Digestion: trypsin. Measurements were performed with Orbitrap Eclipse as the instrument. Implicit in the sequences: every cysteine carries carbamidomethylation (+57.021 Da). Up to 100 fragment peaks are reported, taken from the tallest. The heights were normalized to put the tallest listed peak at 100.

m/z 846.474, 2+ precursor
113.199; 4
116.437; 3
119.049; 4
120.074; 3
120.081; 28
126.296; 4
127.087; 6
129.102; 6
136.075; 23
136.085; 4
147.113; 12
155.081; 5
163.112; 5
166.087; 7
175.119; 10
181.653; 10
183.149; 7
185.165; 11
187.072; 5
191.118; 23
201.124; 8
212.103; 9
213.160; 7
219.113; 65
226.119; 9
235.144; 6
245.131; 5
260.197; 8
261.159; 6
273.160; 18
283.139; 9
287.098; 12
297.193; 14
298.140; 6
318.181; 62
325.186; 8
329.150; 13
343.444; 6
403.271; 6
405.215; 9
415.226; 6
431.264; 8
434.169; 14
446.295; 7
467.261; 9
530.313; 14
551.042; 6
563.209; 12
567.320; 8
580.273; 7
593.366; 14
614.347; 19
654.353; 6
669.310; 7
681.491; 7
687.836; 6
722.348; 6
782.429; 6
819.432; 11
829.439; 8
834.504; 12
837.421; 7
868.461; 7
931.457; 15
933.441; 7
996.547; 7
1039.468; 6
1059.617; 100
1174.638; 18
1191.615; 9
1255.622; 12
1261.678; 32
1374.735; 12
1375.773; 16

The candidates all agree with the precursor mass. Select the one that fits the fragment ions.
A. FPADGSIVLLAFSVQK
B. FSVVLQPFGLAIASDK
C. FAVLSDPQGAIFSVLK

The answer is FAVLSDPQGAIFSVLK, option C.

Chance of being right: 0.99
Peak identities: Imm-F at 120.081 | y1-18 at 129.102 | y1 at 147.113 | internal VL-28 at 185.165 | a2 at 191.118 | internal LS at 201.124 | internal VL at 213.160 | b2 at 219.113 | internal PQ at 226.119 | y2 at 260.197 | internal IF at 261.159 | internal PQG at 283.139 | b3 at 318.181 | a4 at 403.271 | b4 at 431.264 | y4 at 446.295 | internal PQGAI at 467.261 | y10(2+) at 530.313 | y5 at 593.366 | y8 at 834.504 | y10 at 1059.617 | y11 at 1174.638 | y12 at 1261.678